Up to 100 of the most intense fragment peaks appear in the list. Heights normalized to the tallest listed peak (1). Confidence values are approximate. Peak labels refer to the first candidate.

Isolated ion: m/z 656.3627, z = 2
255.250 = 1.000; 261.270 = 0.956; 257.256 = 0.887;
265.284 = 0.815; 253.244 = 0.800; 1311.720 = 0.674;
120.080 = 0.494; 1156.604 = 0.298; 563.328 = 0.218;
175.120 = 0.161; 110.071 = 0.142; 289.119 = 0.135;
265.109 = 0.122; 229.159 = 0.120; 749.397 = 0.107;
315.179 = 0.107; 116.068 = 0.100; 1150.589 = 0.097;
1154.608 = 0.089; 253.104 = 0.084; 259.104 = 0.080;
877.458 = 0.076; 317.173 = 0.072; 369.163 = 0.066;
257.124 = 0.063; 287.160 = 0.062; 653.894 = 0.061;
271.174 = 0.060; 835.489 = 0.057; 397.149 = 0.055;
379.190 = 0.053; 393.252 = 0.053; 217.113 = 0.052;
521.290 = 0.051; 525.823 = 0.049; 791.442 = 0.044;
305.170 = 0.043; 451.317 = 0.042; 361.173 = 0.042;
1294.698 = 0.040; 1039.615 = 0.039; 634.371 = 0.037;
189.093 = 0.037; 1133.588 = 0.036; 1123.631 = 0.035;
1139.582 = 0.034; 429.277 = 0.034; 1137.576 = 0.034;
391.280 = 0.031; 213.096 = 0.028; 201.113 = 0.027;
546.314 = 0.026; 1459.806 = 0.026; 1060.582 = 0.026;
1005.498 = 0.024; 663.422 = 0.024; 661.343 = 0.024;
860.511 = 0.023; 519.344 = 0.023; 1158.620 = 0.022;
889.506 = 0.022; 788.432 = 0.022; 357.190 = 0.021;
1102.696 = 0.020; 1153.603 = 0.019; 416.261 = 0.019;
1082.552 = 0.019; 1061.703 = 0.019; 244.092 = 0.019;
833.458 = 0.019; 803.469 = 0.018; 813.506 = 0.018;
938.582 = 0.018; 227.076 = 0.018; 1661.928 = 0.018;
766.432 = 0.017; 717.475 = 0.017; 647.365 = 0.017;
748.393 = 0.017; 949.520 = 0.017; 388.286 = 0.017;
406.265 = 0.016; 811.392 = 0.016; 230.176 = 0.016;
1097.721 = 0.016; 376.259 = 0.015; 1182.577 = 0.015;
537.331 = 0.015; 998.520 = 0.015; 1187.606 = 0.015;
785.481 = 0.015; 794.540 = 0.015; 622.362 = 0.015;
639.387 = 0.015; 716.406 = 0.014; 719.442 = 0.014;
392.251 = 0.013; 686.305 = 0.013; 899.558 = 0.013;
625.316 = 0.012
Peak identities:
175.12	y1
563.33	y4
791.44	y6
392.25	b1
521.29	b2
634.37	b3
749.40	b4
877.46	b5
546.31	y4-NH3
661.34	y5-NH3
647.37	prec-H2O 2+
1311.72	prec
120.08	F immonium
Candidate sequences:
1. (tmtpro)-SEIDQLFR	60%
Neutral mass: 1310.711 Da

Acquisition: The material is from Cricetulus griseus. Conditions of this sample: run type: fraction series; strain: CHO-K1 GS; material: cells; extract: tryptic peptides, high pH reversed-phase fraction; fraction: fraction 3. The peptides come from proteins digested with trypsin. MS instrument: timsTOF Pro.